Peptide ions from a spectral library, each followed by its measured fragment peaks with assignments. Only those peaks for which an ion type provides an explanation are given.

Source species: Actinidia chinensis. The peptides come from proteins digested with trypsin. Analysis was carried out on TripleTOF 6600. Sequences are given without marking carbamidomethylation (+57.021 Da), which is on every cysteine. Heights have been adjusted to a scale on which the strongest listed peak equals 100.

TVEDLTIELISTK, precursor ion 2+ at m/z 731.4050
130.086	5	y1-17
173.129	31	a2
201.124	41	b2
302.176	5	a3
330.164	8	b3
335.186	10	y3
445.194	10	b4
540.258	5	b5-18
561.357	10	y5
641.319	10	b6-18
690.400	33	y6
803.493	21	y7
904.542	51	y8
1017.619	15	y9
1132.650	26	y10
1243.672	10	y11-18
1261.683	100	y11
Match confidence: 0.99

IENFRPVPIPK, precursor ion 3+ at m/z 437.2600
215.138	50	a2
243.134	38	b2
244.165	54	y2
454.296	13	y4
534.323	73	y9^2
598.845	100	y10^2
650.421	9	y6
856.477	9	b7
925.521	12	a8
936.506	6	b8-17
953.531	29	b8
Match confidence: 0.99

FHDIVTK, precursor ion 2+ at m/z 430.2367
110.071	17	H immonium
120.082	13	F immonium
147.113	31	y1
248.157	11	y2
257.139	22	a2
285.133	70	b2
356.705	59	y6^2
400.160	13	b3
421.237	41	prec-18^2
460.315	11	y4
465.246	13	int(HDIV)
513.245	24	b4
575.338	100	y5
612.318	37	b5
695.381	9	y6-17
712.399	35	y6
713.367	22	b6
Match confidence: 0.99